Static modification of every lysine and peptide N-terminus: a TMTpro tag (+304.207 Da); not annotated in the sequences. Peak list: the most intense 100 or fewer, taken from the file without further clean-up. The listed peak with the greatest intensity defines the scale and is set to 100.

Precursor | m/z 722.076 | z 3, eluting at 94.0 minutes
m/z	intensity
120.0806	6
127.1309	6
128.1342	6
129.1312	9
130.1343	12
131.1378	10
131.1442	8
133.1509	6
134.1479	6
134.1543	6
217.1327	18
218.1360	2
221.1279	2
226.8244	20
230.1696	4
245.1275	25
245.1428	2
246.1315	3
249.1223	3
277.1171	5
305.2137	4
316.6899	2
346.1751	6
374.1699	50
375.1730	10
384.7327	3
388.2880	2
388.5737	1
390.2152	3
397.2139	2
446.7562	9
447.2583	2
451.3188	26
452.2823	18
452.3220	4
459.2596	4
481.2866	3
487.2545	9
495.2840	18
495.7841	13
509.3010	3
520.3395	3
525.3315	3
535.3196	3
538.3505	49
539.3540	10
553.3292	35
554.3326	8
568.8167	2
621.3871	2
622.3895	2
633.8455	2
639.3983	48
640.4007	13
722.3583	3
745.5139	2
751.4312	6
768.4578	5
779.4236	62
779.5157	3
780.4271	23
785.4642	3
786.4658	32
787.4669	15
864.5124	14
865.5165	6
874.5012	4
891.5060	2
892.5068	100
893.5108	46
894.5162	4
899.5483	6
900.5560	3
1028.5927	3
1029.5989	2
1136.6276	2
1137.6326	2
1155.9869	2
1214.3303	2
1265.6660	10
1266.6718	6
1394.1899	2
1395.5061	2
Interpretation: FTPELPFEIFTSK
Assignment confidence: firm, 99%
Mods: only the fixed ones; Elemental formula: C92[13C]14H160N16[15N]4O27; Theoretical neutral mass: 2163.2113 Da; Intensity explained: 87%; Source protein: Putative helicase/SNF2 family domain protein (Bd1666, Q6MMG5); Location: 931-943; Taxon: Bdellovibrio bacteriovorus; Observed mass: 2163.206 Da; Order taken from the database: P3-E4, P6-F7
Assignments: 451.32 y(1) | 538.35 y(2) | 639.40 y(3) | 786.47 y(4) | 899.55 y(5) | 1028.59 y(6) | 452.28 b(1) | 553.33 b(2) | 779.42 b(4) | 892.51 b(5) | 1136.63 b(7) | 1265.67 b(8) | 520.34 y(2)-H2O | 621.39 y(3)-H2O | 768.46 y(4)-H2O | 384.73 y(4)-H2O++ | 535.32 b(2)-H2O | 874.50 b(5)-H2O | 525.33 a(2) | 751.43 a(4) | 864.51 a(5) | 217.13 PF-CO internal | 221.13 FT-CO internal | 245.13 PF internal | 249.12 FT internal | 277.12 FE internal | 374.17 PFE internal | 487.25 ELPF internal | 120.08 imm F | 305.21 cleaved tag | 127.13 reporter | 128.13 reporter | 129.13 reporter | 130.13 reporter | 131.14 reporter | 131.14 reporter | 133.15 reporter | 134.15 reporter | 134.15 reporter | 218.14 PF-CO internal isotope | 246.13 PF internal isotope | 375.17 PFE internal isotope | 452.32 y(1) isotope | 539.35 y(2) isotope | 554.33 b(2) isotope | 622.39 y(3)-H2O isotope | 640.40 y(3) isotope | 780.43 b(4) isotope | 787.47 y(4) isotope | 865.52 a(5) isotope | 893.51 b(5) isotope | 894.52 b(5) 2nd isotope | 900.56 y(5) isotope | 1029.60 y(6) isotope | 1137.63 b(7) isotope | 1266.67 b(8) isotope

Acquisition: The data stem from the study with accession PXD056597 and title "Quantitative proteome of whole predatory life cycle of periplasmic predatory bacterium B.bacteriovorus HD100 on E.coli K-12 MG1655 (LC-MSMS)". Sample origin: Bdellovibrio bacteriovorus HD100. Conditions of this sample: strain: HD100 and K-12 MG1655; material: cell pellet; genotype: wild type; medium: Ca/HEPES buffer. Digested with trypsin. Data were collected on Orbitrap Fusion Lumos.